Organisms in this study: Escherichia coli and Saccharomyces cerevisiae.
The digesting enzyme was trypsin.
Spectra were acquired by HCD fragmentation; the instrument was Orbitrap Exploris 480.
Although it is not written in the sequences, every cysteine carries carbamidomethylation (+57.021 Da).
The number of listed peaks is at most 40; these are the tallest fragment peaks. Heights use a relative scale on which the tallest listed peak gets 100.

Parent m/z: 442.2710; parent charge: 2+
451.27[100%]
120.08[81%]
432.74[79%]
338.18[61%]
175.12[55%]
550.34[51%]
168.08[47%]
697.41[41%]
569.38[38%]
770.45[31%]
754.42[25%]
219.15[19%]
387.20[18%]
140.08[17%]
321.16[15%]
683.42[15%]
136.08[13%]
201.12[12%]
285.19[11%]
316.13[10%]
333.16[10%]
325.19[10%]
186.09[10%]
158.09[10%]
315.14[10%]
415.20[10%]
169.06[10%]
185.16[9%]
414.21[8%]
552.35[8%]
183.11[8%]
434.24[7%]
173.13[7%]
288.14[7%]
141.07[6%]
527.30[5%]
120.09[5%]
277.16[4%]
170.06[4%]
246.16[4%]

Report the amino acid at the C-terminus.
Residue: arginine (R).

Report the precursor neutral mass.
Using (m/z − 1.00728) × 2, the mass is 882.527 Da.

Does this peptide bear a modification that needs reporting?
No.

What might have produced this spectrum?
ISNPLLAR, probability 99%

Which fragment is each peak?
[(158.09, "y1-NH3"), (173.13, "a2"), (175.12, "y1"), (183.11, "b2-H2O"), (201.12, "b2"), (246.16, "y2"), (285.19, "y5++"), (325.19, "int(NPL)"), (552.35, "y5-NH3"), (569.38, "y5"), (683.42, "y6"), (770.45, "y7")]

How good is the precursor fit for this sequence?
The error is -1.4 ppm relative to the theoretical m/z of 442.2716.

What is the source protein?
Small ribosomal subunit protein eS24A (RPS24A, P0CX31, Saccharomyces cerevisiae), residues 13 to 20.

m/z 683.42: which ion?
Assignment for m/z 683.42: y6, i.e. the last 6 residues (NPLLAR), charge 1+.